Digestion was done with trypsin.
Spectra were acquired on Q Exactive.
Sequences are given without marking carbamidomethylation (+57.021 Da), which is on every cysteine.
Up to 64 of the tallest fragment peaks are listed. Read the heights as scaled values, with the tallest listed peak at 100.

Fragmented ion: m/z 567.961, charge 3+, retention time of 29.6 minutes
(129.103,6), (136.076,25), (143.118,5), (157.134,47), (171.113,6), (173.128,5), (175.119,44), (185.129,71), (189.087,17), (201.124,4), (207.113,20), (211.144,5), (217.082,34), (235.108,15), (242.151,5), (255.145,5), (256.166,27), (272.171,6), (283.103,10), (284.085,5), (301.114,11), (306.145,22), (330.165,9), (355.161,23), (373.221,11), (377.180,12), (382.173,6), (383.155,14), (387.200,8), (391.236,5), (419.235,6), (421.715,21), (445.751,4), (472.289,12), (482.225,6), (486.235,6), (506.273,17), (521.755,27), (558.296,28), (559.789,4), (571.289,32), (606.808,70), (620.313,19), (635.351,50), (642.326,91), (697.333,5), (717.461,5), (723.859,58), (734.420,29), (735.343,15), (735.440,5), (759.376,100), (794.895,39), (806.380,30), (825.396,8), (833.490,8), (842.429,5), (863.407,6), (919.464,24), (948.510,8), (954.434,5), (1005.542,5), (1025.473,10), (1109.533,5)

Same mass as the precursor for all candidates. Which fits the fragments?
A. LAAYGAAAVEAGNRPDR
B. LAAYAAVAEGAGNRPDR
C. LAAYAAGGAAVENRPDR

Final answer: B, LAAYAAVAEGAGNRPDR. Number of matched b and y ions: 9 for A, 14 for B and 11 for C.

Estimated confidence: near certain, 99%
Fragment ions:
136.076  imm(Y)
143.118  internal-AV-CO
157.134  a2
171.113  internal-AV
175.119  y1
185.129  b2
207.113  internal-AY-CO
235.108  internal-AY
242.151  internal-AAV
256.166  b3
306.145  internal-AAY
377.180  internal-AAYA
387.200  y3
421.715  y8++
486.235  y9++
521.755  y10++
571.289  y11++
606.808  y12++
642.326  y13++
697.333  y6-NH3
723.859  y14++
759.376  y15++
794.895  y16++
825.396  y8-NH3
842.429  y8
954.434  y9-NH3
1025.473  y10-NH3
Likely interfering peptide: QGDVVYVTPR/2 at m/z 567.30, with y2 272.171, b3 301.114, y3 373.221, y4 472.289, y5 635.351, y6 734.420, y7 833.490, y8 948.510, y9 1005.542